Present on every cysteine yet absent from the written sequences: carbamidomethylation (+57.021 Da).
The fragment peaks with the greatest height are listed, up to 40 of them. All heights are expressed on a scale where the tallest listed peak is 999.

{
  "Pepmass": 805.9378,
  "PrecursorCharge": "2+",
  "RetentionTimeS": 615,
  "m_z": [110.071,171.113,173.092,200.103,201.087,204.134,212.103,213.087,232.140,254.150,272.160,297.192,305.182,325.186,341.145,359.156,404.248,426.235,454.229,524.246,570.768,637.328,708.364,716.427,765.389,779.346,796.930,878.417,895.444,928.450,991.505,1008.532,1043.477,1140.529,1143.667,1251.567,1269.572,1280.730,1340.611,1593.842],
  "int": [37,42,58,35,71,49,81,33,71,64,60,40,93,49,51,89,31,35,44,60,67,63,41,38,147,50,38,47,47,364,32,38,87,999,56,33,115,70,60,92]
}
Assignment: QAMHSLQVLAQVTGK
Chance of being right: 99%
Error: +0.0 ppm
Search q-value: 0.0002
Measured neutral mass: 1609.861 Da
Order taken from the database: Q1-A2, S5-V8, A10-Q11, G14-K15
Annotated peaks: y3 (305.182), y12 (1280.730), y11 (1143.667), b7-NH3 (779.346), y2 (204.134), b8-NH3 (878.417), b8 (895.444), b9 (1008.532), y7 (716.427), parent-H2O^2 (796.930), immonium H (110.071), b2 (200.103), b9-NH3 (991.505), y4 (404.248)

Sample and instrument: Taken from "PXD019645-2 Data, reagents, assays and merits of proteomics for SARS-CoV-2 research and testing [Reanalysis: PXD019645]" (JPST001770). The digestion used trypsin. The instrument used was Orbitrap Fusion Lumos.